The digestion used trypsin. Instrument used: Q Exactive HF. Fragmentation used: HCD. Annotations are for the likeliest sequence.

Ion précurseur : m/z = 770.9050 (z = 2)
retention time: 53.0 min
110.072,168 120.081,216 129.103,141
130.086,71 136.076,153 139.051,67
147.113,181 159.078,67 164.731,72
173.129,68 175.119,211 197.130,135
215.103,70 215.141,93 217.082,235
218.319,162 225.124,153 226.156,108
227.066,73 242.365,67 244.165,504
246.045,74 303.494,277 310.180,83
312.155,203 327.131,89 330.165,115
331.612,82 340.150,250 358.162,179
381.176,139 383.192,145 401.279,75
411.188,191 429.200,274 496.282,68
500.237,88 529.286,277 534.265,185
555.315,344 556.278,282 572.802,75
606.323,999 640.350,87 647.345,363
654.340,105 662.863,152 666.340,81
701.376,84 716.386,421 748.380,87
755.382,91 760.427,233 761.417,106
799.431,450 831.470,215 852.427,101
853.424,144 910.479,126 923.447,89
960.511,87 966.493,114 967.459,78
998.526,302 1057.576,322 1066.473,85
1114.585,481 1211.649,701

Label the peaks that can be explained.
175.119 y1 | 534.265 y5 | 647.345 y6 | 760.427 y7 | 831.470 y8 | 960.511 y9 | 1057.576 y10 | 529.286 y10 2+ | 1114.585 y11 | 1211.649 y12 | 606.323 y12 2+ | 662.863 y13 2+ | 217.082 b2 | 330.165 b3 | 312.155 b3-H2O | 381.176 internal PGPE | 383.192 internal DLPG

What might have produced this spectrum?
TDLPGPEALLSNGTR (99%)

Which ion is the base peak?
m/z 606.323: y12 2+, the last 12 residues (PGPEALLSNGTR), charge 2+.

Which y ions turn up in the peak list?
y1, y5, y6, y7, y8, y9, y10, y11, y12 and y13.

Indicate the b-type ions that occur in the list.
b2 and b3.

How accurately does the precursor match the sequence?
m/z (calc) = 770.9019; error = +4.0 ppm.